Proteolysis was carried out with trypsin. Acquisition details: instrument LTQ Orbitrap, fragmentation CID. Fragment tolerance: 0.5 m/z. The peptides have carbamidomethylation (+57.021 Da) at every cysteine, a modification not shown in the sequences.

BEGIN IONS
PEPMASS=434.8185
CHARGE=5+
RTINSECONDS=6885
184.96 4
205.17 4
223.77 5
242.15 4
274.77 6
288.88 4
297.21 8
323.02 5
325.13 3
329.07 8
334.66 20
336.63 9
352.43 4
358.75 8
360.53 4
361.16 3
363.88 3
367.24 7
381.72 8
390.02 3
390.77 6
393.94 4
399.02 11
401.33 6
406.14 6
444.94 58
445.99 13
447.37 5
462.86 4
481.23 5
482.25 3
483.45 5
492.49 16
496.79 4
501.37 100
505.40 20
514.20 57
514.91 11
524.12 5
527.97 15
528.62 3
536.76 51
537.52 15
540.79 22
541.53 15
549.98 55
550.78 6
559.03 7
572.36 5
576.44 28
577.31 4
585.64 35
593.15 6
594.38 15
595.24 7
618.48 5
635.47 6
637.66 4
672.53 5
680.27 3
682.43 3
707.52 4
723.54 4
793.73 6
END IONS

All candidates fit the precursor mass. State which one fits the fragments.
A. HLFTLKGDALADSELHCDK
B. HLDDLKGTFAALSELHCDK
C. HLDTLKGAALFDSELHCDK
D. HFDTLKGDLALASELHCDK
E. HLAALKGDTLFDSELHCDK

B fits best. Matched b and y ions per candidate: 13 for A, 21 for B, 10 for C, 14 for D and 11 for E.

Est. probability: 99%
Labelled peaks: 336.63 is y5++; 444.94 is y7++; 481.23 is b4; 501.37 is y8++; 505.40 is b9-H2O++; 514.20 is b9++; 527.97 is y9-H2O++; 536.76 is y9++; 540.79 is b10-H2O++; 549.98 is b10++; 576.44 is b11-H2O++ or b5-H2O; 585.64 is b11++; 594.38 is b5; 595.24 is b5 13C